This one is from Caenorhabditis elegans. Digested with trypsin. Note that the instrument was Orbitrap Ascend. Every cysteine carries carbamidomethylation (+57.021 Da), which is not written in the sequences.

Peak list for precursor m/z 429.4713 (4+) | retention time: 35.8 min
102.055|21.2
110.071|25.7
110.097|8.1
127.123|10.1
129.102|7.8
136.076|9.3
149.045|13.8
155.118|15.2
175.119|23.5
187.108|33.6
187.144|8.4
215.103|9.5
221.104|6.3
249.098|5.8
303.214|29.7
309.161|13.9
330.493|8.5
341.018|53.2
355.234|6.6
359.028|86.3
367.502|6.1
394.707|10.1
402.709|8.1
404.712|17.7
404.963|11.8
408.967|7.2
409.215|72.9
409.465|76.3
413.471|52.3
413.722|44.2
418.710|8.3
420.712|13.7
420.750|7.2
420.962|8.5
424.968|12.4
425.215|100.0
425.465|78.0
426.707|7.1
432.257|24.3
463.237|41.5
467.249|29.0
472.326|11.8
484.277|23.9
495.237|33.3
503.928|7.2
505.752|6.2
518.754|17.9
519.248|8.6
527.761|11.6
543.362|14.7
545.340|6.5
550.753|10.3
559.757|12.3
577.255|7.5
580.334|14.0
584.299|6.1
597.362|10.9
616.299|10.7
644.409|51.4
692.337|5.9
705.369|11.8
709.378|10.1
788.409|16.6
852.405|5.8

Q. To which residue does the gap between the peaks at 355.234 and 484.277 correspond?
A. The gap is 129.043, which matches glutamate (E), residue mass 129.043.

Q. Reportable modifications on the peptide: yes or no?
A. Yes, the following: an acetaldehyde adduct on the N-terminus and oxidation on M8.

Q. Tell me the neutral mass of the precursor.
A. In daltons, 1713.856, from (m/z − 1.00728) × 4.

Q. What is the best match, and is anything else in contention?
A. [Delta:H(2)C(2)]-KLSELEHM[Oxidation]CLEKR (strong, 85%); another sequence or form (very weak, 15%)

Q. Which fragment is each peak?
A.
102.06: immonium E
110.07: immonium H
127.12: a1
155.12: b1
175.12: y1
303.21: y2
330.49: y7+++
355.23: b3
394.71: y6-CH4SO++
413.47: precursor-CH4SO++++
413.72: precursor-CH4SO++++ M+1
424.97: precursor-H2O++++
425.22: precursor-NH3++++
425.47: precursor-NH3++++ M+1
426.71: y6++
432.26: y3
463.24: y7-CH4SO++
467.25: b4-NH3
484.28: b4
495.24: y7++
505.75: b8++
527.76: y8-CH4SO++
545.34: y4
550.75: y8-H2O++
559.76: y8++
577.26: b9-NH3++
580.33: b5-NH3
584.30: y9-CH4SO++
597.36: b5
616.30: y9++
705.37: y5
709.38: b6-NH3
788.41: y6-CH4SO
852.41: y6

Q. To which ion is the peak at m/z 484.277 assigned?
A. Peak m/z 484.277 -> b4: the first 4 residues (KLSE), charge 1+.

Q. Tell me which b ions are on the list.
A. b1, b3, b4, b5 and b8.

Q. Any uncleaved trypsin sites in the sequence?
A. Total missed: 2 (after K1 and K12).

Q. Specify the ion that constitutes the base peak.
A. That's precursor-NH3++++ at m/z 425.215, in other words the whole peptide after loss of ammonia.